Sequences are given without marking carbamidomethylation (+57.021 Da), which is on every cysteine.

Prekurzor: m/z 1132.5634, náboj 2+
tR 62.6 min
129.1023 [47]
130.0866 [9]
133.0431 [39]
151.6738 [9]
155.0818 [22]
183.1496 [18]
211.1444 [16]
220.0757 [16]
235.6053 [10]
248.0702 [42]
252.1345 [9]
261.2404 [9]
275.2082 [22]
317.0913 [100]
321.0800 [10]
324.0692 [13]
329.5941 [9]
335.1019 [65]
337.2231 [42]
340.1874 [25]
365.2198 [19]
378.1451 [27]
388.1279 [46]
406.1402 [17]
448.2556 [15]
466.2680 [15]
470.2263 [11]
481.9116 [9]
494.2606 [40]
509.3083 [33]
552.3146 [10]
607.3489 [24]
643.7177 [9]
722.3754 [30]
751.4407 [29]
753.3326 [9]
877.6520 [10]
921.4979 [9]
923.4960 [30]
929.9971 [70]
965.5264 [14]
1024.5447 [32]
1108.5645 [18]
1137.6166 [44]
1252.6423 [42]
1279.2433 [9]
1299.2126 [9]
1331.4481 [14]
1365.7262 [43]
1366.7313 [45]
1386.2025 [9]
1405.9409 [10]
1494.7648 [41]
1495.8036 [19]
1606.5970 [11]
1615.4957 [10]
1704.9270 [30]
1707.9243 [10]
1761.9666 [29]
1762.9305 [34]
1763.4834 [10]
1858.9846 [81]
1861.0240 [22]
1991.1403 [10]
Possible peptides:
* CSSAPGPLELDLTGDLESFKK, probability 99%
Modifications: only the fixed ones
Monoisotopic mass: 2263.1042 Da
Error: +3.5 ppm
Explained intensity: 72%
Bonds covered: 13 of 20
Protein match: Rho GDP-dissociation inhibitor 1 (ARHGDIA, P52565)
Residues: 79-99
Protein's organism: Homo sapiens
Residues whose order the peaks leave open: C1-S2, P5-G6, P7-L8, G14-D15, L16-E17, S18-F19
Assigned peaks: 317.0913 [b3-H2O] | 1858.9846 [y17] | 929.9971 [y17^2] | 335.1019 [b3] | 129.1023 [y1-H2O] | 388.1279 [b4-H2O] | 1366.7313 [y12 isotope] | 1137.6166 [y10] | 1365.7262 [y12] | 1252.6423 [y11] | 248.0702 [b2] | 1494.7648 [y13] | 494.2606 [internal PGPLE] | 133.0431 [a1] | 509.3083 [y4] | 1024.5447 [y9] | 1704.9270 [y15] | 923.4960 [y8] | 751.4407 [y6] | 378.1451 [a4] | 340.1874 [internal PLE] | 607.3489 [internal PGPLEL] | 275.2082 [y2] | 155.0818 [internal PG] | 365.2198 [internal PGPL] | 183.1496 [internal PL-CO] | 406.1402 [b4] | 211.1444 [internal PL] | 220.0757 [a2] | 965.5264 [y18^2] | 130.0866 [y1-NH3] | 252.1345 [internal PGP]

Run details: The sample is from Homo sapiens. Recorded for this sample: clinical group: histologically normal; time: adult; material: monocytes; extract: basic reversed-phase peptide fractionation; method: basic reversed-phase fractionation, LTQ Orbitrap Elite; fraction: 14. MS2 fragmentation method: HCD.